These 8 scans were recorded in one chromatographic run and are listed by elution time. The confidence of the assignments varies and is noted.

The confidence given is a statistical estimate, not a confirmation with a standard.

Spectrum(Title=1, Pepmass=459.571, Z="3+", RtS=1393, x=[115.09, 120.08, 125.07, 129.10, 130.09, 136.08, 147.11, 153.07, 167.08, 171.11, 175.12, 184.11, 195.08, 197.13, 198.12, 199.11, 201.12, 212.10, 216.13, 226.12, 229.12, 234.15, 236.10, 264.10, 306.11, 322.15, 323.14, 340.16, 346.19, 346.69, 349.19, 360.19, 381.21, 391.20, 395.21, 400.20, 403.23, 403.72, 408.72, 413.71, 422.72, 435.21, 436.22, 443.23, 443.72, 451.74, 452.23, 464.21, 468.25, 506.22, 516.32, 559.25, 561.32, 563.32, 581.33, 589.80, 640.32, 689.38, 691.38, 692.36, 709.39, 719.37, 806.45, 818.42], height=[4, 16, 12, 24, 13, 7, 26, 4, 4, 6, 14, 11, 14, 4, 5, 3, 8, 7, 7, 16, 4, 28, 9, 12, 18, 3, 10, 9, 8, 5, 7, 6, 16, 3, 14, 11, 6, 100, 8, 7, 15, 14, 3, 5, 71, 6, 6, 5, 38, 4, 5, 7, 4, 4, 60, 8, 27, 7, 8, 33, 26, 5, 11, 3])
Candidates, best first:
- PTNRYNDLLDR	more likely than not
Neutral mass: 1375.691 Da
Matched peaks: 640.32 (y10++), 175.12 (y1), 589.80 (y9++), 136.08 (imm(Y)), 171.11 (a2), 403.23 (y3), 516.32 (y4), 199.11 (b2)

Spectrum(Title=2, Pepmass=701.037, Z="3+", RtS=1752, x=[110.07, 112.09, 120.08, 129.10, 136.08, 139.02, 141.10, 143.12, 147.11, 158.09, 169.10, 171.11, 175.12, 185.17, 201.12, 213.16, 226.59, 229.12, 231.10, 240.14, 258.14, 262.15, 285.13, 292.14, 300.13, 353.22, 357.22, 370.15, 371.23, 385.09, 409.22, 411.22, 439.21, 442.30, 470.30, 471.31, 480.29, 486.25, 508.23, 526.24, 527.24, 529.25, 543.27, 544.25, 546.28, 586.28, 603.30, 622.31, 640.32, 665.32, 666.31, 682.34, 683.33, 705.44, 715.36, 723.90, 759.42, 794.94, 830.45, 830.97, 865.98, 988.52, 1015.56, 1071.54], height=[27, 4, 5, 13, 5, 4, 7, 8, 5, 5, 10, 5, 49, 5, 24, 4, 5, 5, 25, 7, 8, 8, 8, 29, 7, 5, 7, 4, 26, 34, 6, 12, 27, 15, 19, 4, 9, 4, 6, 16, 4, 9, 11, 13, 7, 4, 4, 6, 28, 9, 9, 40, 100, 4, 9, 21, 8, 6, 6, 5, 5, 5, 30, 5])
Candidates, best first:
- DSPAAAAAPDGATATKPKPPPIG	highly likely
Chemical formula: C92H149N25O31
Calculated monoisotopic mass: 2100.0851 Da
Neutral mass: 2100.089 Da
Order not fixed by the main ion series: D1-A4, P9-K16, P17-K18, P19-G23
Matched peaks: 723.90 (y15++), 480.29 (y5), 759.42 (y16++), 830.45 (y18++), 794.94 (y17++), 171.11 (y2-H2O), 353.22 (y7++), 865.98 (y19++), 705.44 (y7)

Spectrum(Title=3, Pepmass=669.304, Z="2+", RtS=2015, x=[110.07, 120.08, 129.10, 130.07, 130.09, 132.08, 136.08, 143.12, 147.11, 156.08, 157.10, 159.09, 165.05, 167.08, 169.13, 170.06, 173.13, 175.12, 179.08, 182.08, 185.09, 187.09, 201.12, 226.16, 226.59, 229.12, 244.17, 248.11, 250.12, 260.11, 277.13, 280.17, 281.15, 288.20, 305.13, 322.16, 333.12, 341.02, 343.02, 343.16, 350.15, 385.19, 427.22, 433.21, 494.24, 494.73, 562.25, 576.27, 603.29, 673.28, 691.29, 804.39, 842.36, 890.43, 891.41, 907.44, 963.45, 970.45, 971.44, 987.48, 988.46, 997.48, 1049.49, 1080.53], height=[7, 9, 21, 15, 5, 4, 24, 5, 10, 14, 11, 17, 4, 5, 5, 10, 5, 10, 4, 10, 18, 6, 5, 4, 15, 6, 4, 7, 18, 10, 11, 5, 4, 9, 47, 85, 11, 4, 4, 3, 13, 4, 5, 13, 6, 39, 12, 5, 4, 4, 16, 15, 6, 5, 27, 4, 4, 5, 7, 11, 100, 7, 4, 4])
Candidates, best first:
- WYPSIEEGNN[Deamidated]K	more likely than not
- WYPSIEEGN[Deamidated]NK	less likely
Localization is not certain.
Neutral mass: 1336.593 Da
Matched peaks for the leading candidate: 988.46 (y9), 322.16 (a2), 494.73 (y9++), 891.41 (y8), 136.08 (imm(Y)), 129.10 (y1-H2O), 185.09 (int. PS), 159.09 (imm(W)), 691.29 (y6), 350.15 (b2), 433.21 (y4), 562.25 (y5), 157.10 (int. PS-CO), 147.11 (y1), 201.12 (int. SI), 173.13 (int. SI-CO), 167.08 (int. PS-H2O), 970.45 (y9-H2O), 427.22 (int. PSIE), 130.09 (y1-NH3), 576.27 (y10++), 673.28 (y6-H2O)

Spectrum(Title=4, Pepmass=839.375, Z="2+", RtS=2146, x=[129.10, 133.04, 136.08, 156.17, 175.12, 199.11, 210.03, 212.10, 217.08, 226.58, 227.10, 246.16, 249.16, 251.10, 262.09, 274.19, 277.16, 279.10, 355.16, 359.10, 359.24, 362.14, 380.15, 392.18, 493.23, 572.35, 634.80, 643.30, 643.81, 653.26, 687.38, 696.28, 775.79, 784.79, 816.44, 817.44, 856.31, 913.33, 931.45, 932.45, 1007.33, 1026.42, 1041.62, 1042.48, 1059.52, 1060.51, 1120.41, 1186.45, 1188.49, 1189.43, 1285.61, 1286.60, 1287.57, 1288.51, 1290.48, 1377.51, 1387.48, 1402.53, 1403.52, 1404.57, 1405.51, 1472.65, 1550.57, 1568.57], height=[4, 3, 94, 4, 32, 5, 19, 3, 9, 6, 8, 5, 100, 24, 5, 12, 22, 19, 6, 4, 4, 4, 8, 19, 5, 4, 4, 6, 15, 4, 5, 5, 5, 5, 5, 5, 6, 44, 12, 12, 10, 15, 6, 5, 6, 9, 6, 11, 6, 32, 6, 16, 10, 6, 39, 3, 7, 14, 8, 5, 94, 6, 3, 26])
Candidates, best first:
- DYNPEQN[Deamidated]EDNVLAR	almost certain
Chemical formula: C69H104N20O29
Calculated monoisotopic mass: 1676.7278 Da
Neutral mass: 1676.735 Da
Order not fixed by the main ion series: D1-Y2, P4-E5, N7-E8, N10-V11
Matched peaks: 136.08 (imm(Y)), 175.12 (y1), 251.10 (a2), 279.10 (b2), 932.45 (y8 isotope), 931.45 (y8), 1285.61 (y11), 643.30 (y11++), 1059.52 (y9), 355.16 (int. PEQ), 1042.48 (y9-NH3), 246.16 (y2), 687.38 (y6), 572.35 (y5), 359.24 (y3)

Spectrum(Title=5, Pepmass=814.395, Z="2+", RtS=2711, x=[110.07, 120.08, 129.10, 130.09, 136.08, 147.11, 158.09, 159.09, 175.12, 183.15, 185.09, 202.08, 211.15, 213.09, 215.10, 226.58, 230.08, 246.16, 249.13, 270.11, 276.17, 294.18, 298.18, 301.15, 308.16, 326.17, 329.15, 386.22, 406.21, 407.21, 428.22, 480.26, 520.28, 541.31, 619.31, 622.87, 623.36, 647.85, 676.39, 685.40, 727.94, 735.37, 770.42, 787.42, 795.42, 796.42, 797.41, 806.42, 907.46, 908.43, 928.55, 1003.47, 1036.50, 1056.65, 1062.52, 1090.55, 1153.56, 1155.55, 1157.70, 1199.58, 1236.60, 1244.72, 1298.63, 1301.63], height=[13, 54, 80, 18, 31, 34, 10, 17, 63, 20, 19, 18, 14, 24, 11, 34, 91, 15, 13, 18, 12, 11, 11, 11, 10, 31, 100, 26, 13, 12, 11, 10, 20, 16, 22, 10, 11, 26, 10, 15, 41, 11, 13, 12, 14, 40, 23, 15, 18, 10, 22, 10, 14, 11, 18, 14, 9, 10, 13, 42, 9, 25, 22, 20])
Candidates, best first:
- NDVVYETSQALMEK selected as M+1	almost certain
Chemical formula: C69H111N17O26S
Calculated monoisotopic mass: 1625.7607 Da
Neutral mass: 1626.775 Da (M+1 peak)
Order not fixed by the main ion series: N1-D2, S8-A10, L11-E13
Matched peaks: 329.15 (b3), 230.08 (b2), 129.10 (y1-H2O), 147.11 (y1), 136.08 (imm(Y)), 1298.63 (y11), 520.28 (y4), 907.46 (y8), 202.08 (a2), 130.09 (y1-NH3), 806.42 (y7), 1036.50 (y9), 301.15 (a3), 428.22 (b4)

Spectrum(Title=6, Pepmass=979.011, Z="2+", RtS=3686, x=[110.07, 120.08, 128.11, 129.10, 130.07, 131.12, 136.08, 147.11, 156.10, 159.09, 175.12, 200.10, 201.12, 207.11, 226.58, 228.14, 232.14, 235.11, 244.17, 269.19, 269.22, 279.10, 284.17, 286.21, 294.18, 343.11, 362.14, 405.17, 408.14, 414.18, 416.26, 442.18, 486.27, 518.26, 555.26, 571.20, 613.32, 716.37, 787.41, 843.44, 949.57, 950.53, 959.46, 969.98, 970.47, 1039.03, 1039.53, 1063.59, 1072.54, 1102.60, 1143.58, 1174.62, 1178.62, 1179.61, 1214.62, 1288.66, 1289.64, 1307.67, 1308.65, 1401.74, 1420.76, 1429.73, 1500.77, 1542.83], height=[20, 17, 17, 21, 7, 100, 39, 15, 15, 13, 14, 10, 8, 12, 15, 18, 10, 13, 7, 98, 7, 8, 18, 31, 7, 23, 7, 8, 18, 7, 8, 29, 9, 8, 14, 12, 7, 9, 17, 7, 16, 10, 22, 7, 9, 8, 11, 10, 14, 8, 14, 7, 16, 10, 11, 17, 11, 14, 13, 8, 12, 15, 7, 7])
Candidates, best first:
- AYTSLLEDNPLDQVIHK selected as M+1	highly likely
Chemical formula: C87H138N22O29
Calculated monoisotopic mass: 1955.0000 Da
Neutral mass: 1956.007 Da (M+1 peak)
Order not fixed by the main ion series: A1-Y2, T3-L5, N9-I15
Matched peaks: 136.08 (imm(Y)), 129.10 (y1-H2O), 110.07 (imm(H)), 284.17 (y2), 1178.62 (y10), 147.11 (y1), 1307.67 (y11), 235.11 (b2), 1420.76 (y12), 207.11 (a2), 1289.64 (y11-H2O), 1063.59 (y9), 518.26 (b5-H2O), 405.17 (b4-H2O), 969.98 (prec-NH3++)

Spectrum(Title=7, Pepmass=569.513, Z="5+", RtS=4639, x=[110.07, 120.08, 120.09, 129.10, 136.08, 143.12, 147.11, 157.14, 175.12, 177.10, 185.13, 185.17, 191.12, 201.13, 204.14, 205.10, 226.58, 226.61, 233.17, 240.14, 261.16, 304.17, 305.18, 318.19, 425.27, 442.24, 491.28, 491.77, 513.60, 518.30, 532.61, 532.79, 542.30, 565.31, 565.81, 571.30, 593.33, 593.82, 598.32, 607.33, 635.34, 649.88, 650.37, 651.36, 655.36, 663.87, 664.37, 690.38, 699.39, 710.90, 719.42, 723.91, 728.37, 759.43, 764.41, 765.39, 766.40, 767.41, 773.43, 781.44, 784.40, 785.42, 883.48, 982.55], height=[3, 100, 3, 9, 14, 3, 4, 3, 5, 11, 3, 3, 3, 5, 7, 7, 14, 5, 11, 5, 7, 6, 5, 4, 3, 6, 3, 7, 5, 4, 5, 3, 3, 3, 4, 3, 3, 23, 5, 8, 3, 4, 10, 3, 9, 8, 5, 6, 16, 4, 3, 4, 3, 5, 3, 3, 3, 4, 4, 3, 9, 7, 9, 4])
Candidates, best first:
- EKELANGRLAMLAFLGFVVQ[Deamidated]HNVTGK	highly likely
Chemical formula: C128H207N35O36S
Calculated monoisotopic mass: 2842.5164 Da
Neutral mass: 2842.529 Da
Order not fixed by the main ion series: E1-A5, N6-M11, N22-V23
Matched peaks: 120.08 (imm(F)), 593.82 (y11++), 699.39 (b13++), 233.17 (int. FL-CO), 177.10 (int. GF-CO), 650.37 (y12++), 883.48 (y8), 655.36 (y6), 129.10 (y1-H2O), 784.40 (y7), 607.33 (b11++), 663.87 (b12++), 261.16 (int. FL), 491.77 (y9++), 205.10 (int. GF), 204.14 (y2), 304.17 (int. GFV), 442.24 (y8++), 690.38 (b13-H2O++), 240.14 (b2-H2O), 598.32 (b11-H2O++), 201.13 (int. VT), 305.18 (y3), 759.43 (y14++), 318.19 (int. FLG), 147.11 (y1), 723.91 (y13++), 518.30 (y5), 982.55 (y9), 571.30 (b5), 157.14 (int. LA-CO), 766.40 (y7-H2O), 185.13 (int. LA), 565.31 (y10++), 532.79 (b10-H2O++), 764.41 (b14-NH3++), 110.07 (imm(H))

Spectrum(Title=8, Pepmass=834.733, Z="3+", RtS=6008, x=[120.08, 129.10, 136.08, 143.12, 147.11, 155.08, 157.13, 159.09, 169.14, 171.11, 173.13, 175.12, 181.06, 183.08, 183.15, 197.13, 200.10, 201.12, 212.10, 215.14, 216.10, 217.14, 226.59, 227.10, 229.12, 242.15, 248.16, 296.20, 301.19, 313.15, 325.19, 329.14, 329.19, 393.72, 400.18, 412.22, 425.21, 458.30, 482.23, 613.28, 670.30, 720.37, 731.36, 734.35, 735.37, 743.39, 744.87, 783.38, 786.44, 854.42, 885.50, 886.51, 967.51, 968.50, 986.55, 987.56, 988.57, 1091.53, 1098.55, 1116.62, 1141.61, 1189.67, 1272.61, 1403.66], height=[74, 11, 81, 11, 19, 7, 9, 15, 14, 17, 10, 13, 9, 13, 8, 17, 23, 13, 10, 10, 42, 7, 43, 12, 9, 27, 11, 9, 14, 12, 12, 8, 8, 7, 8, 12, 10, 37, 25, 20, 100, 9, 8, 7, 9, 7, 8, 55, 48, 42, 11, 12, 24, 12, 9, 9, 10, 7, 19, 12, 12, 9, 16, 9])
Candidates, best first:
- GLAYSTMSQLGYMMLALGMGSYR selected as M+1	almost certain
Chemical formula: C109H173N27O32S4
Calculated monoisotopic mass: 2500.1623 Da
Neutral mass: 2501.177 Da (M+1 peak)
Order not fixed by the main ion series: G1-L2, Y4-Y12, S21-Y22
Matched peaks: 670.30 (y6), 136.08 (imm(Y)), 783.38 (y7), 854.42 (y8), 216.10 (int. SQ), 242.15 (b3), 482.23 (y4), 967.51 (y9), 613.28 (y5), 1098.55 (y10), 171.11 (b2), 1272.61 (b12), 175.12 (y1), 143.12 (a2), 425.21 (y3), 1403.66 (b13), 329.19 (int. SQL), 1091.53 (b11-H2O)

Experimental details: The material is from Arabidopsis thaliana. The sample: strain: Col-0; genotype: wild type; treatment: 15N metabolic labelling. The proteins underwent trypsin digestion. Spectra from Orbitrap Exploris 240, fragmentation method HCD.